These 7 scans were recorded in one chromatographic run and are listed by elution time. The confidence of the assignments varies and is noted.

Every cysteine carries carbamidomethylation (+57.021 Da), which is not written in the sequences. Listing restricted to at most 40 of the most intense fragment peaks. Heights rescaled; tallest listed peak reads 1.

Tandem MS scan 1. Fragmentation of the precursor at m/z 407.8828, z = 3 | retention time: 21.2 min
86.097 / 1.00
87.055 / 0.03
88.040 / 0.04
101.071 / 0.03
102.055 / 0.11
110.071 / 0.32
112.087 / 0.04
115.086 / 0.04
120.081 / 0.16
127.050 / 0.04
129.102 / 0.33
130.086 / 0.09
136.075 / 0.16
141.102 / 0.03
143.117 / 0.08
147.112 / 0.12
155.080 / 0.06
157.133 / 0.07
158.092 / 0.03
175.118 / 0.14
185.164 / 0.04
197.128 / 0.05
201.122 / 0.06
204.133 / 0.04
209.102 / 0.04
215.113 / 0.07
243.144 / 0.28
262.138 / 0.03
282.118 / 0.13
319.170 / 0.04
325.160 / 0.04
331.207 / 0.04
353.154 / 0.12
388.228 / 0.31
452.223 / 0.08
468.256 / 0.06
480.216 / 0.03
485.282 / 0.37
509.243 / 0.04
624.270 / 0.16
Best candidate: KPKMSMVESGK
Confidence: uncertain, 50%
Lower-ranked matches: SLARQNQNYK, outside chance, 5%
Different peptides fit this precursor.
Ion assignments for the leading candidate:
86.097 / 1.00 "?"
87.055 / 0.03 "?"
88.040 / 0.04 "?"
101.071 / 0.03 "?"
102.055 / 0.11 "imm E"
110.071 / 0.32 "?"
112.087 / 0.04 "?"
115.086 / 0.04 "?"
120.081 / 0.16 "?"
127.050 / 0.04 "?"
129.102 / 0.33 "y1-H2O"
130.086 / 0.09 "y1-NH3"
136.075 / 0.16 "?"
141.102 / 0.03 "?"
143.117 / 0.08 "?"
147.112 / 0.12 "y1"
155.080 / 0.06 "?"
157.133 / 0.07 "?"
158.092 / 0.03 "?"
175.118 / 0.14 "?"
185.164 / 0.04 "?"
197.128 / 0.05 "?"
201.122 / 0.06 "?"
204.133 / 0.04 "y2"
209.102 / 0.04 "?"
215.113 / 0.07 "?"
243.144 / 0.28 "b4^2"
262.138 / 0.03 "?"
282.118 / 0.13 "?"
319.170 / 0.04 "?"
325.160 / 0.04 "?"
331.207 / 0.04 "?"
353.154 / 0.12 "?"
388.228 / 0.31 "?"
452.223 / 0.08 "?"
468.256 / 0.06 "b4-NH3"
480.216 / 0.03 "?"
485.282 / 0.37 "b4"
509.243 / 0.04 "?"
624.270 / 0.16 "?"

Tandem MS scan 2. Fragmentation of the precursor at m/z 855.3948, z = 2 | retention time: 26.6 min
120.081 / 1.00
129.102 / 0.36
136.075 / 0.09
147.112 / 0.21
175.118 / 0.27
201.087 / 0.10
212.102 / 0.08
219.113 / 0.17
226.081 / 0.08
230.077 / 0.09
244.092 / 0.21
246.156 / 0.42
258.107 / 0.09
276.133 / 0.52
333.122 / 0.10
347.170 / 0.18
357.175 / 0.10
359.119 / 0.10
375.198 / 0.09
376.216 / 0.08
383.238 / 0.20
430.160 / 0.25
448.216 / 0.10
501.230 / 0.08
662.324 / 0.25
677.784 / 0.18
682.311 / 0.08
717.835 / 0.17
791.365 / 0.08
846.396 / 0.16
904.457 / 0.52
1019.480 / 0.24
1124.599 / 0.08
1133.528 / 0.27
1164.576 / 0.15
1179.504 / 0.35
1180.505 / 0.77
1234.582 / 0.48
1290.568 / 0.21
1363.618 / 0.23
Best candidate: GAFAETNDGGKTWEAR
Confidence: secure, 99%
Cleavages seen: 11 of 15
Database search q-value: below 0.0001
Species: Phaeodactylum tricornutum
Ion assignments:
120.081 / 1.00 "imm F"
129.102 / 0.36 "?"
136.075 / 0.09 "?"
147.112 / 0.21 "?"
175.118 / 0.27 "y1"
201.087 / 0.10 "AE internal"
212.102 / 0.08 "?"
219.113 / 0.17 "AF internal"
226.081 / 0.08 "?"
230.077 / 0.09 "ND internal"
244.092 / 0.21 "?"
246.156 / 0.42 "y2"
258.107 / 0.09 "?"
276.133 / 0.52 "b3"
333.122 / 0.10 "?"
347.170 / 0.18 "b4"
357.175 / 0.10 "?"
359.119 / 0.10 "?"
375.198 / 0.09 "y3"
376.216 / 0.08 "?"
383.238 / 0.20 "?"
430.160 / 0.25 "?"
448.216 / 0.10 "?"
501.230 / 0.08 "?"
662.324 / 0.25 "y5"
677.784 / 0.18 "?"
682.311 / 0.08 "y12^2"
717.835 / 0.17 "y13^2"
791.365 / 0.08 "y14^2"
846.396 / 0.16 "parent-H2O^2"
904.457 / 0.52 "y8"
1019.480 / 0.24 "y9"
1124.599 / 0.08 "?"
1133.528 / 0.27 "y10"
1164.576 / 0.15 "?"
1179.504 / 0.35 "?"
1180.505 / 0.77 "?"
1234.582 / 0.48 "y11"
1290.568 / 0.21 "?"
1363.618 / 0.23 "y12"

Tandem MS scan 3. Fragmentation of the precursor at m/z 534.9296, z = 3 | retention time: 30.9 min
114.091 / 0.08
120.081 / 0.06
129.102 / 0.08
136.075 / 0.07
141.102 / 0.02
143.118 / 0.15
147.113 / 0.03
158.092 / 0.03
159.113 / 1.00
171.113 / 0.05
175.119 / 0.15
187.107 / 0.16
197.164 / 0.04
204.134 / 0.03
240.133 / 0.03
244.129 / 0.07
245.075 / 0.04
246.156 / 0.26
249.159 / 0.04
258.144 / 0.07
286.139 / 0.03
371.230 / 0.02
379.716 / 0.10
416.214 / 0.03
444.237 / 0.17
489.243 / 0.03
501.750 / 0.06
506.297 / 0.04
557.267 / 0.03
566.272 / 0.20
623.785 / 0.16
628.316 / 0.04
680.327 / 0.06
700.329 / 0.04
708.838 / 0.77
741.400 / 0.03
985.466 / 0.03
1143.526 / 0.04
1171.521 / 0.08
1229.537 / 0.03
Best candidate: SVGLDEDEIRNEAR
Confidence: secure, 99%
Cleavages seen: 10 of 13
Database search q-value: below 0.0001
Species: Phaeodactylum tricornutum
Ion assignments:
114.091 / 0.08 "?"
120.081 / 0.06 "?"
129.102 / 0.08 "?"
136.075 / 0.07 "?"
141.102 / 0.02 "?"
143.118 / 0.15 "GL-CO internal"
147.113 / 0.03 "?"
158.092 / 0.03 "y1-NH3"
159.113 / 1.00 "a2"
171.113 / 0.05 "GL internal"
175.119 / 0.15 "y1"
187.107 / 0.16 "b2"
197.164 / 0.04 "?"
204.134 / 0.03 "?"
240.133 / 0.03 "?"
244.129 / 0.07 "b3"
245.075 / 0.04 "DE internal"
246.156 / 0.26 "y2"
249.159 / 0.04 "?"
258.144 / 0.07 "?"
286.139 / 0.03 "GLD internal"
371.230 / 0.02 "?"
379.716 / 0.10 "y6^2"
416.214 / 0.03 "?"
444.237 / 0.17 "y7^2"
489.243 / 0.03 "y4"
501.750 / 0.06 "y8^2"
506.297 / 0.04 "?"
557.267 / 0.03 "y9-H2O^2"
566.272 / 0.20 "y9^2"
623.785 / 0.16 "y10^2"
628.316 / 0.04 "y5-NH3"
680.327 / 0.06 "y11^2"
700.329 / 0.04 "y12-NH3^2"
708.838 / 0.77 "y12^2"
741.400 / 0.03 "y6-NH3"
985.466 / 0.03 "y8-NH3"
1143.526 / 0.04 "?"
1171.521 / 0.08 "?"
1229.537 / 0.03 "y10-NH3"

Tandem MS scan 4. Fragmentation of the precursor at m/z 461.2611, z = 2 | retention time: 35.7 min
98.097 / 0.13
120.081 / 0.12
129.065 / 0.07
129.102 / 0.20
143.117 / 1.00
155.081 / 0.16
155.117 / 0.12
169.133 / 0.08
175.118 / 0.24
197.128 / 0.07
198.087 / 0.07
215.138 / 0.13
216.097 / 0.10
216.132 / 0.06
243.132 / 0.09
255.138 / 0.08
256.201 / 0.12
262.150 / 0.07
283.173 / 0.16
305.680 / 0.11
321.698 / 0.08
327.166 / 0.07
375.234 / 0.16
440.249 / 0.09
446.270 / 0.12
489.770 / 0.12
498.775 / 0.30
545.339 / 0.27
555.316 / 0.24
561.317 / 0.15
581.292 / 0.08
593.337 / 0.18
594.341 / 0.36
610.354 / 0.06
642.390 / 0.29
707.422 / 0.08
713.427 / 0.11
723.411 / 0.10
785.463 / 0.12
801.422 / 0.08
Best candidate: GGTLFATVR
Confidence: secure, 99%
Cleavages seen: 5 of 8
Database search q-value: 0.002
Species: Phaeodactylum tricornutum
Ion assignments:
98.097 / 0.13 "?"
120.081 / 0.12 "imm F"
129.065 / 0.07 "?"
129.102 / 0.20 "?"
143.117 / 1.00 "?"
155.081 / 0.16 "?"
155.117 / 0.12 "?"
169.133 / 0.08 "?"
175.118 / 0.24 "y1"
197.128 / 0.07 "?"
198.087 / 0.07 "b3-H2O"
215.138 / 0.13 "?"
216.097 / 0.10 "b3"
216.132 / 0.06 "?"
243.132 / 0.09 "?"
255.138 / 0.08 "?"
256.201 / 0.12 "?"
262.150 / 0.07 "?"
283.173 / 0.16 "?"
305.680 / 0.11 "?"
321.698 / 0.08 "?"
327.166 / 0.07 "?"
375.234 / 0.16 "y3"
440.249 / 0.09 "?"
446.270 / 0.12 "y4"
489.770 / 0.12 "?"
498.775 / 0.30 "?"
545.339 / 0.27 "?"
555.316 / 0.24 "?"
561.317 / 0.15 "?"
581.292 / 0.08 "?"
593.337 / 0.18 "y5"
594.341 / 0.36 "?"
610.354 / 0.06 "?"
642.390 / 0.29 "?"
707.422 / 0.08 "?"
713.427 / 0.11 "?"
723.411 / 0.10 "?"
785.463 / 0.12 "?"
801.422 / 0.08 "?"

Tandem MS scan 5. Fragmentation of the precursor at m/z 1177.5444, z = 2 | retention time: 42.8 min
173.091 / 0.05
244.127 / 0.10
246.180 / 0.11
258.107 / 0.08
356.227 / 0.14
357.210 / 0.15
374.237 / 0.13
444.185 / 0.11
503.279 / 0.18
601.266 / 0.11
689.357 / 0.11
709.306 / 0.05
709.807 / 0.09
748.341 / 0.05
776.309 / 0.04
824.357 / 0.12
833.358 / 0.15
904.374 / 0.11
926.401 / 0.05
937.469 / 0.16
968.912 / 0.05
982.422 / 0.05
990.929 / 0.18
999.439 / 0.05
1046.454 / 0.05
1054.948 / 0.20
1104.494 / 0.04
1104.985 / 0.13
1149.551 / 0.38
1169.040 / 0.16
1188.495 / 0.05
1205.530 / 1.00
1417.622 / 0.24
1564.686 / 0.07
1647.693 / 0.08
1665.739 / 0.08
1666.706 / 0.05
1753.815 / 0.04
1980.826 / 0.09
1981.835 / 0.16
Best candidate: TAAYGHFGREDPDFTWEQVK
Confidence: secure, 99%
Cleavages seen: 12 of 19
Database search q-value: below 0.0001
Species: Phaeodactylum tricornutum
Ion assignments:
173.091 / 0.05 "b2"
244.127 / 0.10 "b3"
246.180 / 0.11 "y2"
258.107 / 0.08 "EQ internal"
356.227 / 0.14 "y3-H2O"
357.210 / 0.15 "y3-NH3"
374.237 / 0.13 "y3"
444.185 / 0.11 "WEQ internal"
503.279 / 0.18 "y4"
601.266 / 0.11 "b6"
689.357 / 0.11 "y5"
709.306 / 0.05 "b13^2"
709.807 / 0.09 "?"
748.341 / 0.05 "b7"
776.309 / 0.04 "?"
824.357 / 0.12 "b15-H2O^2"
833.358 / 0.15 "b15^2"
904.374 / 0.11 "?"
926.401 / 0.05 "b16^2"
937.469 / 0.16 "y7"
968.912 / 0.05 "?"
982.422 / 0.05 "b17-NH3^2"
990.929 / 0.18 "b17^2"
999.439 / 0.05 "?"
1046.454 / 0.05 "b18-NH3^2"
1054.948 / 0.20 "b18^2"
1104.494 / 0.04 "b19^2"
1104.985 / 0.13 "?"
1149.551 / 0.38 "y9"
1169.040 / 0.16 "parent-NH3^2"
1188.495 / 0.05 "b11-NH3"
1205.530 / 1.00 "b11"
1417.622 / 0.24 "b13"
1564.686 / 0.07 "b14"
1647.693 / 0.08 "b15-H2O"
1665.739 / 0.08 "b15"
1666.706 / 0.05 "?"
1753.815 / 0.04 "y14"
1980.826 / 0.09 "b17"
1981.835 / 0.16 "b17+i"

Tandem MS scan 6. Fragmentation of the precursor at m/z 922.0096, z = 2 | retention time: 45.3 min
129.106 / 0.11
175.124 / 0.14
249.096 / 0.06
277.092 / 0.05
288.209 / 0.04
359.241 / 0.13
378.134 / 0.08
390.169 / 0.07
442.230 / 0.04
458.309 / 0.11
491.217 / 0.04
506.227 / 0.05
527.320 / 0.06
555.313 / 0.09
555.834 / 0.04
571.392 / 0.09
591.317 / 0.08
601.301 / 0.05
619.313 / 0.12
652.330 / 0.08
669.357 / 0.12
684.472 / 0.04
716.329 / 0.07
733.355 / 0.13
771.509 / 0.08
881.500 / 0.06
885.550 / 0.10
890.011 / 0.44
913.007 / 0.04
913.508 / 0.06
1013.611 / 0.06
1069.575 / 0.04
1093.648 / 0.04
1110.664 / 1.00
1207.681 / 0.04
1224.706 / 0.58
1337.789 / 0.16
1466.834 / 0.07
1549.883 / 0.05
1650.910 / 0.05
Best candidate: KTM(+15.99)EINPQNSIIVALR
Confidence: secure, 99%
Cleavages seen: 11 of 15
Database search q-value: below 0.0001
Species: Phaeodactylum tricornutum
Ion assignments:
129.106 / 0.11 "?"
175.124 / 0.14 "?"
249.096 / 0.06 "?"
277.092 / 0.05 "?"
288.209 / 0.04 "?"
359.241 / 0.13 "y3"
378.134 / 0.08 "TM(+15.99)E internal"
390.169 / 0.07 "M(+15.99)EI internal"
442.230 / 0.04 "b4-CH4SO"
458.309 / 0.11 "y4"
491.217 / 0.04 "TM(+15.99)EI internal"
506.227 / 0.05 "b4"
527.320 / 0.06 "?"
555.313 / 0.09 "b5-CH4SO"
555.834 / 0.04 "y10^2"
571.392 / 0.09 "y5"
591.317 / 0.08 "a5"
601.301 / 0.05 "b5-H2O"
619.313 / 0.12 "b5"
652.330 / 0.08 "?"
669.357 / 0.12 "b6-CH4SO"
684.472 / 0.04 "y6"
716.329 / 0.07 "b6-NH3"
733.355 / 0.13 "b6"
771.509 / 0.08 "y7"
881.500 / 0.06 "?"
885.550 / 0.10 "y8"
890.011 / 0.44 "parent-CH4SO^2"
913.007 / 0.04 "parent-H2O^2"
913.508 / 0.06 "parent-H2O^2+i"
1013.611 / 0.06 "y9"
1069.575 / 0.04 "?"
1093.648 / 0.04 "?"
1110.664 / 1.00 "y10"
1207.681 / 0.04 "y11-NH3"
1224.706 / 0.58 "y11"
1337.789 / 0.16 "y12"
1466.834 / 0.07 "y13"
1549.883 / 0.05 "?"
1650.910 / 0.05 "y15-CH4SO"

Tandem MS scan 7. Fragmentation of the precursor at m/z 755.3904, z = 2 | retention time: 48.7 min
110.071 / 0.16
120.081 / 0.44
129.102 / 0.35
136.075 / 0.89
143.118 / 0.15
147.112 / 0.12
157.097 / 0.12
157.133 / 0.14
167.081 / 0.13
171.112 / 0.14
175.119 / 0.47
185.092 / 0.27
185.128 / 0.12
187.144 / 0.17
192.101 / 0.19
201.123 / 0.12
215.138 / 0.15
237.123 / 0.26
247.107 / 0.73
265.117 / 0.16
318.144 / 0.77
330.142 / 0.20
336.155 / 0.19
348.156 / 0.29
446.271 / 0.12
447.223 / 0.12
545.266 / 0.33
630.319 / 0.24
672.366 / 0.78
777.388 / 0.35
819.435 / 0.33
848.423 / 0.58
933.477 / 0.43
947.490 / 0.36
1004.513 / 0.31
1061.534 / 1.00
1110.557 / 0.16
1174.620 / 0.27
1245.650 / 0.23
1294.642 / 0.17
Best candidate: YTALGANFPETVAR
Confidence: secure, 99%
Cleavages seen: 9 of 13
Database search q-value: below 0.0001
Species: Phaeodactylum tricornutum
Ion assignments:
110.071 / 0.16 "?"
120.081 / 0.44 "imm F"
129.102 / 0.35 "?"
136.075 / 0.89 "imm Y"
143.118 / 0.15 "LG-CO internal"
147.112 / 0.12 "?"
157.097 / 0.12 "?"
157.133 / 0.14 "AL-CO internal"
167.081 / 0.13 "?"
171.112 / 0.14 "LG internal"
175.119 / 0.47 "y1"
185.092 / 0.27 "?"
185.128 / 0.12 "AL internal"
187.144 / 0.17 "?"
192.101 / 0.19 "?"
201.123 / 0.12 "TV internal"
215.138 / 0.15 "?"
237.123 / 0.26 "a2"
247.107 / 0.73 "b2-H2O"
265.117 / 0.16 "b2"
318.144 / 0.77 "b3-H2O"
330.142 / 0.20 "?"
336.155 / 0.19 "b3"
348.156 / 0.29 "?"
446.271 / 0.12 "y4"
447.223 / 0.12 "?"
545.266 / 0.33 "?"
630.319 / 0.24 "?"
672.366 / 0.78 "y6"
777.388 / 0.35 "?"
819.435 / 0.33 "y7"
848.423 / 0.58 "?"
933.477 / 0.43 "y8"
947.490 / 0.36 "?"
1004.513 / 0.31 "y9"
1061.534 / 1.00 "y10"
1110.557 / 0.16 "?"
1174.620 / 0.27 "y11"
1245.650 / 0.23 "y12"
1294.642 / 0.17 "?"

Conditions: The sample was taken from Phaeodactylum tricornutum. Experimental condition: material: cells. Protease used: trypsin. The peptides were measured on Q Exactive Plus.